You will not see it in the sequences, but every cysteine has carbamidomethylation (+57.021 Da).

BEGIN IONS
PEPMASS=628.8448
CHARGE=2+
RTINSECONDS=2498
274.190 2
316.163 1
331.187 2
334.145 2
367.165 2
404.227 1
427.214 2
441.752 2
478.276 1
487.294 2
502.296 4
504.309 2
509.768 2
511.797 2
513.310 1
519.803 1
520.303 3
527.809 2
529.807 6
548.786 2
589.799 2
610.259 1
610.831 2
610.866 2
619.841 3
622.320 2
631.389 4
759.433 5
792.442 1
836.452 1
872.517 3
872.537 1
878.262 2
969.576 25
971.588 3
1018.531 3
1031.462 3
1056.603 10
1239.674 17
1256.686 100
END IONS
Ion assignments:
- 274.190: y2
- 502.296: y4
- 759.433: y6
- 872.517: y7
- 969.576: y8
- 1056.603: y9
- 519.803: y9-18(2+)
- 367.165: b4-18
- 836.452: b8-18
- 619.841: p-18(2+)
- 1256.686: p
- 427.214: SPIE internal
Suggested sequence: EASPIEKVEVR (confidence 99%)
Modified residues: none; Chemical formula: C54H93N15O19; Monoisotopic mass: 1255.6772 Da; Precursor mass error: -1.7 ppm; Intensity explained: 67%; Backbone bonds with an ion: 6 of 10; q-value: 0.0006; Protein's organism: Flavobacterium johnsoniae; Measured neutral mass: 1255.675 Da; Residues the ladder does not order: E1-A2, E6-K7, V8-E9, V10-R11

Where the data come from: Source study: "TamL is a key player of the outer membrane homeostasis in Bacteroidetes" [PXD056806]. The sample is from Flavobacterium johnsoniae. Conditions of this sample: medium: CYE medium. Proteolysis was carried out with trypsin. The instrument was timsTOF Pro.